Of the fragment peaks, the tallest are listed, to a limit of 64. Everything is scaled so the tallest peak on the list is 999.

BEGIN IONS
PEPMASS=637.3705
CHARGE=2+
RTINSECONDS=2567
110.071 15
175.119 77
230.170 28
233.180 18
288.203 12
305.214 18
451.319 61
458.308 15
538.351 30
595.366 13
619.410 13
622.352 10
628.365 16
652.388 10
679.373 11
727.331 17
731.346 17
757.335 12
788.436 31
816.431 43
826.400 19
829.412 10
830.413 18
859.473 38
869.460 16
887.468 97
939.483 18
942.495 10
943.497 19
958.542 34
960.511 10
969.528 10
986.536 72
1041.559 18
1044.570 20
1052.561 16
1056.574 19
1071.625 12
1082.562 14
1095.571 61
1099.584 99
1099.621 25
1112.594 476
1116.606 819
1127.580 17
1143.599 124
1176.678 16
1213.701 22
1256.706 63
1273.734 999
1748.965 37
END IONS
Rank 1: [TMTpro]-PGYGHAVLR
Est. probability: 0.85
Modifications: a TMTpro tag on the N-terminus
Elemental formula: C52[13C]7H93N15[15N]2O14
Theoretical neutral mass: 1272.7263 Da
Precursor mass error: +0.1 ppm
Measured neutral mass: 1272.726 Da
Termini: one end was not made by the enzyme
Matched peaks:
y1 175.12
y2 288.20
y4 458.31
y5 595.37
y6 652.39
b3 622.35
b4 679.37
b5 816.43
b6 887.47
b7 986.54
b8 1099.62
b6-H2O 869.46
a5 788.44
a6 859.47
a7 958.54
a8 1071.63
prec-H2O 2+ 628.37
prec 1273.73
imm. H 110.07
intact tag 305.21

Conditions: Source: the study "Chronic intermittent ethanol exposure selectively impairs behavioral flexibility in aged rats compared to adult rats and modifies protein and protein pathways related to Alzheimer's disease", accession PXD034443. Species of origin: Rattus norvegicus. Experimental condition: material: hippocampus; time: aged (70 weeks old at start); tmt mix: ethanol gavage and water gavage rats; fraction: 1. enzyme=trypsin. Data acquired on Q Exactive HF.